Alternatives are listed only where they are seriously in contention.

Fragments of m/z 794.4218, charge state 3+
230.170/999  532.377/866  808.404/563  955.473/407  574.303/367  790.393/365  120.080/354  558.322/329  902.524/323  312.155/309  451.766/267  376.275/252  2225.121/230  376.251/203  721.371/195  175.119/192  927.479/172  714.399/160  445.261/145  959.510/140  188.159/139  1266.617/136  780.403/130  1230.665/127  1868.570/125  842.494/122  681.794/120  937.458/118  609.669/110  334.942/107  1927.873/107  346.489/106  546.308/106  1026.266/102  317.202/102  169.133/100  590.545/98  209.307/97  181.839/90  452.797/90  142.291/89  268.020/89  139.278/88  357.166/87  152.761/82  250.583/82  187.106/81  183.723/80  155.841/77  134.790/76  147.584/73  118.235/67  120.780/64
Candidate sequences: {"[+229.1629]-SQEFSFPVDVNPASDK[+229.1629]R": 0.99}
PTMs: a TMT 6/10/11-plex tag on the N-terminus and a TMT 6/10/11-plex tag on K16
Molecular formula: C100[13C]8H167N25[15N]2O33
Mass error: +0.3 ppm
Intensity explained: 64%
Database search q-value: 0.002
Residues whose order the peaks leave open: P7-V8, V10-N11, P12-D15
Fragment ions: 120.080 -> imm F, 175.119 -> y1, 230.170 -> intact tag, 312.155 -> internal PVD, 317.202 -> b1, 445.261 -> b2, 451.766 -> y6^2, 532.377 -> y2, 546.308 -> a3, 558.322 -> y8^2, 574.303 -> b3, 721.371 -> b4, 790.393 -> b5-H2O, 808.404 -> b5, 902.524 -> y6, 927.479 -> a6, 937.458 -> b6-H2O, 955.473 -> b6, 1230.665 -> y9, 1266.617 -> b9

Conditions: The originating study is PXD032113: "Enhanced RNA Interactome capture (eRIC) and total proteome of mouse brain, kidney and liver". The sample was prepared from Mus musculus. Sample conditions: strain: C57BL/6J; genotype: wild type. Protease: trypsin. Analysis was carried out on Orbitrap Fusion Lumos.